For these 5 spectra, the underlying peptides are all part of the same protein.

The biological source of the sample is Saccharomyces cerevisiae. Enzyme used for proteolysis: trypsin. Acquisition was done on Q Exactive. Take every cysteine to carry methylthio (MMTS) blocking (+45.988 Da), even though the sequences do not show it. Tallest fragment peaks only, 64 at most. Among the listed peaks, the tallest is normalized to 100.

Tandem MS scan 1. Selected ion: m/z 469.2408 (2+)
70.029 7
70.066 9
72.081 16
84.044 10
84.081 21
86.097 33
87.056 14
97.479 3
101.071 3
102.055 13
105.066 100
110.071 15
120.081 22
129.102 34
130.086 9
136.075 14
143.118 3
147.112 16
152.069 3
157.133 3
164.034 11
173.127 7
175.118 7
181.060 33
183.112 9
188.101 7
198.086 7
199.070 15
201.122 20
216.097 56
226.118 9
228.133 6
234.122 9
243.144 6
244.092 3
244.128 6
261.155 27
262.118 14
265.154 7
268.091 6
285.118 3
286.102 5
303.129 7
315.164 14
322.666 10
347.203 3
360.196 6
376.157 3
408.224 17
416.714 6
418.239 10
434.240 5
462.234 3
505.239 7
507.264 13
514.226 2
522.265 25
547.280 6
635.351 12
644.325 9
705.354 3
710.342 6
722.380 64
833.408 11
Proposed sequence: SQSLNFNK
Confidence: secure, 99%
Fragment ions:
- 722.38: y6
- 216.10: b2
- 129.10: y1-18
- 86.10: immonium L/I
- 261.16: y2
- 522.27: y4
- 120.08: immonium F
- 84.08: immonium K-17
- 201.12: int(SL)
- 408.22: y3
- 147.11: y1
- 199.07: b2-17
- 315.16: int(SLN)
- 262.12: int(NF)
- 87.06: immonium N
- 635.35: y5
- 833.41: y7-17
- 84.04: immonium Q-17
- 130.09: y1-17
- 234.12: int(NF-28)
- 183.11: int(SL-18)
- 173.13: int(SL-28)
- 198.09: b2-18
- 505.24: y4-17
- 188.10: a2
- 303.13: b3
- 416.71: y7-18^2
- 244.13: y2-17
- 228.13: int(LN)
- 243.14: y2-18
- 286.10: b3-17
- 705.35: y6-17
- 462.23: int(SLNF)
- 285.12: b3-18
- 101.07: immonium Q
- 376.16: int(NFN)

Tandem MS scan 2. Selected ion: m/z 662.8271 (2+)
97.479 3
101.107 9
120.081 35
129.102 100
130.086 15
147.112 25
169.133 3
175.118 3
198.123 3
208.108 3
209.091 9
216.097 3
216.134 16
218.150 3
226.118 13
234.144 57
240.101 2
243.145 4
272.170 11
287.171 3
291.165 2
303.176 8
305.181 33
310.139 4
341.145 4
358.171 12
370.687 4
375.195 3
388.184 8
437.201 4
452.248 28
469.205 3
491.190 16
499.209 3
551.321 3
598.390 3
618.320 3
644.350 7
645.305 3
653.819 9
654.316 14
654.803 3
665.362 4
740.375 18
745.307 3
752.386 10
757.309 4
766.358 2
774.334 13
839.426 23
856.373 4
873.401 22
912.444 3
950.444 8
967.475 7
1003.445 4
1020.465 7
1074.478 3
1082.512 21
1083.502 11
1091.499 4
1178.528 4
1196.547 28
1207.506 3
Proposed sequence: KNDQSSNVFASK
Confidence: secure, 99%
Fragment ions:
- 129.10: y1-18
- 234.14: y2
- 120.08: immonium F
- 305.18: y3
- 1196.55: y11
- 452.25: y4
- 147.11: y1
- 839.43: y8
- 873.40: b8
- 1082.51: y10
- 216.13: y2-18
- 130.09: y1-17
- 654.32: precursor-17^2
- 226.12: b2-17
- 774.33: b7
- 358.17: b3
- 752.39: y7
- 101.11: a1
- 653.82: precursor-18^2
- 388.18: int(SSNV)
- 950.44: y9-17
- 967.48: y9
- 1020.47: b9
- 1091.50: b10
- 856.37: b8-17
- 341.15: b3-17
- 757.31: b7-17
- 1178.53: b11
- 243.15: b2
- 437.20: b8^2
- 1003.45: b9-17
- 665.36: y6
- 469.21: b4-17
- 1074.48: b10-17
- 287.17: y3-18
- 216.10: int(QS)
- 551.32: y5

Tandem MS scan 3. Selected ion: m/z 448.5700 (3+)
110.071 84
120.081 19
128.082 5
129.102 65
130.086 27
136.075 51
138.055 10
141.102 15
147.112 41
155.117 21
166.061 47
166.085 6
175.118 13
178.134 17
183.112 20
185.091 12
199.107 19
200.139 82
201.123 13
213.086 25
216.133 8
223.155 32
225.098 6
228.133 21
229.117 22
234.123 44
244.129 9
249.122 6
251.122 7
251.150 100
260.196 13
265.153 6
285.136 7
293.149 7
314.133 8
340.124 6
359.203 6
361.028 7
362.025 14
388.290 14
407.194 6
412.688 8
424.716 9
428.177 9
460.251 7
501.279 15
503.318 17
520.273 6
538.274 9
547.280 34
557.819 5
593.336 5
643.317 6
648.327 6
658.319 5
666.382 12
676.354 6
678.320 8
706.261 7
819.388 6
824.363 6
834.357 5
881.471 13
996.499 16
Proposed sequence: LHPDTNYDKIK
Confidence: secure, 99%
Fragment ions:
- 251.15: b2
- 110.07: immonium H
- 129.10: y1-18
- 136.08: immonium Y
- 147.11: y1
- 547.28: y9^2
- 223.16: a2
- 130.09: y1-17
- 213.09: int(PD)
- 503.32: y4
- 996.50: y8
- 388.29: y3
- 881.47: y7
- 260.20: y2
- 666.38: y5
- 185.09: int(PD-28)
- 244.13: int(DK)
- 538.27: y9-18^2
- 428.18: int(PDTN)
- 314.13: int(PDT)
- 216.13: int(DK-28)
- 678.32: b6
- 824.36: b7-17
- 407.19: int(YDK)
- 520.27: int(YDKI)

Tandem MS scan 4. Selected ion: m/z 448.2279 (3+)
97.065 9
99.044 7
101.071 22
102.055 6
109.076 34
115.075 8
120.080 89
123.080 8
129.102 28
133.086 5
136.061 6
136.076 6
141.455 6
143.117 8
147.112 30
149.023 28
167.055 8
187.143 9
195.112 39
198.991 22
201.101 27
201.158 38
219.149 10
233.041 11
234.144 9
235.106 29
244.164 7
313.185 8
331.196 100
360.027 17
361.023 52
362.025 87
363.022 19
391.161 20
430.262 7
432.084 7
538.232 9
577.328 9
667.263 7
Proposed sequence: DFQFEVFVPSK
Confidence: secure, 99%
Fragment ions:
- 331.20: y3
- 120.08: immonium F
- 147.11: y1
- 235.11: a2
- 129.10: y1-18
- 101.07: immonium Q
- 391.16: b3
- 234.14: y2
- 538.23: b4
- 577.33: y5
- 313.19: y3-18
- 667.26: b5
- 430.26: y4
- 102.06: immonium E

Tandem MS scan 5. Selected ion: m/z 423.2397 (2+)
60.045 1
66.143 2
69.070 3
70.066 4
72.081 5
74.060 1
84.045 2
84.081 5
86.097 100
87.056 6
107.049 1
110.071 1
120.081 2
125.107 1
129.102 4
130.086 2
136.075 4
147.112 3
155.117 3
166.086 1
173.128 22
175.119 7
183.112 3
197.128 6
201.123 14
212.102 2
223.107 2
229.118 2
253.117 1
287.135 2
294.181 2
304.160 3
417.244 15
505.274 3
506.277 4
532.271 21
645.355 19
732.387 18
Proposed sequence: LSIDIER
Confidence: secure, 99%
Fragment ions:
- 86.10: immonium L/I
- 173.13: a2
- 532.27: y4
- 645.36: y5
- 732.39: y6
- 417.24: y3
- 201.12: b2
- 175.12: y1
- 183.11: b2-18
- 304.16: y2
- 84.05: immonium E-18
- 229.12: int(ID)
- 287.14: y2-17
- 60.05: immonium S

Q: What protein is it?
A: Arrestin-related trafficking adapter 6 (ALY1, P36117).

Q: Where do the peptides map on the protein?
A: LSIDIER (304-310), DFQFEVFVPSK (456-466), LHPDTNYDKIK (473-483), KNDQSSNVFASK (608-619), SQSLNFNK (822-829).

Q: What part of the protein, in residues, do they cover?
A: Of the 915 residues in the protein, the peptides cover 49, or 5%.